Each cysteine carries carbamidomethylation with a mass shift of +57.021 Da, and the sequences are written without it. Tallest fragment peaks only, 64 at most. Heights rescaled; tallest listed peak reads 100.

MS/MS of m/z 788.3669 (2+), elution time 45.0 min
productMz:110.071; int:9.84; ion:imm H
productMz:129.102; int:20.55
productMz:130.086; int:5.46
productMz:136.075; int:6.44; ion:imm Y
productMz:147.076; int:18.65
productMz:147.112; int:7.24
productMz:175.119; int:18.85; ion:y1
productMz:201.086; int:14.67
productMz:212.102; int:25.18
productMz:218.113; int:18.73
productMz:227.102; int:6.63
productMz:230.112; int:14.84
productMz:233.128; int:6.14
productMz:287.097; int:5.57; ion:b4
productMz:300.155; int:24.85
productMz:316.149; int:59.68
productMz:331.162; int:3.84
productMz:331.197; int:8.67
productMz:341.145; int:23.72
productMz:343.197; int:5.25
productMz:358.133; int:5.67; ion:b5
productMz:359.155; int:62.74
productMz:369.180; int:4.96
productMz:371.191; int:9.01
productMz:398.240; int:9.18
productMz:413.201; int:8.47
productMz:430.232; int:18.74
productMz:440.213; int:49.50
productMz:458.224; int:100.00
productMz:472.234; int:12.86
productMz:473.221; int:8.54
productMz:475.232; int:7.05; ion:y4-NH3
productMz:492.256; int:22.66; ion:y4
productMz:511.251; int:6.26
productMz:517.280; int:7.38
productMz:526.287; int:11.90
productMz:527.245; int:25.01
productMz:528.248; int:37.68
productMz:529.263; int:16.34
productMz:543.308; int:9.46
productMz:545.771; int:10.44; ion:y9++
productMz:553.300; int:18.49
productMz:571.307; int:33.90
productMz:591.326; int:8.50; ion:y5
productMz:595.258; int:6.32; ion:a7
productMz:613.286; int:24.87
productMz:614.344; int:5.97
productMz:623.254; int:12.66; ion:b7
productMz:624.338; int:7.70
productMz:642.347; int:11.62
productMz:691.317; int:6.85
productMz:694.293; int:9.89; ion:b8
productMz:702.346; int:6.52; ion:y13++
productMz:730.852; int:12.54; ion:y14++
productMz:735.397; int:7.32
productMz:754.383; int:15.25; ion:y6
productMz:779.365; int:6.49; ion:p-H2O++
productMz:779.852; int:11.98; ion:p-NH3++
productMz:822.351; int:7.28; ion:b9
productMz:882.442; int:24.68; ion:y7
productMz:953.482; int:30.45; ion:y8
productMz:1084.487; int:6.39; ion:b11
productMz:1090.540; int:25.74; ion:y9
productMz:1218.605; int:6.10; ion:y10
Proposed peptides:
* DGGGAQHAQYVGPYR [0.99]
Formula: C68H98N22O22; Precursor error: -2.1 ppm; Explained intensity: 26%; Bond coverage: 11 of 14; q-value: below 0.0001; Source protein: Serine/threonine-protein kinase BRSK2 (Brsk2, Q69Z98); Location: 7-21; Taxon: Mus musculus; Order not fixed by the main ion series: G12-Y14

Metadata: The analysed material came from Mus musculus. Conditions of this sample: genotype: wild type. Proteolysis was carried out with trypsin. Measured on Q Exactive Plus (HCD).